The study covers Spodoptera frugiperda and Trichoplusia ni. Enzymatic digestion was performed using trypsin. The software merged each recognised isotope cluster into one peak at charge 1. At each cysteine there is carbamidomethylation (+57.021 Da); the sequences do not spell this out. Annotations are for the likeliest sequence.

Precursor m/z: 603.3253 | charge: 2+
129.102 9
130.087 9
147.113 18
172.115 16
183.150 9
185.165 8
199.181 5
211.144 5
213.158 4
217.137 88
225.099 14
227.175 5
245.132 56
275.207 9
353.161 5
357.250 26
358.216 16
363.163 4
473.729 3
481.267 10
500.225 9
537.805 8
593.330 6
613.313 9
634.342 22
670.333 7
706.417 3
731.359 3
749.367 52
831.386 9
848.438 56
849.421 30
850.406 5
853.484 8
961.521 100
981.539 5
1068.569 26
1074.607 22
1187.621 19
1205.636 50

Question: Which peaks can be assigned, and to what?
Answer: y1+ +K at 147.113, y2+ +K at 275.207, y5+ +TEE at 634.342, y6+ +D at 749.367, y7+ +V at 848.438, y8+ +L at 961.521, y8++ at 481.267, y9+ +L at 1074.607, y9++ at 537.805, b2+ +ML at 245.132, b3+ +L at 358.216, y1-H2O+ at 129.102, y1-NH3+ at 130.087, y6-H2O+ at 731.359, a2+ at 217.137, int LV-CO at 185.165, int LL-CO at 199.181, int LV at 213.158, int LL at 227.175

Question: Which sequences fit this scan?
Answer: MLLVDTEEKK (near certain)

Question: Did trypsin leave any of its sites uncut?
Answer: Cleavage did not occur after K9; the total is 1.

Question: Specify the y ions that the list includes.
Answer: y1, y2, y5, y6, y7, y8 and y9.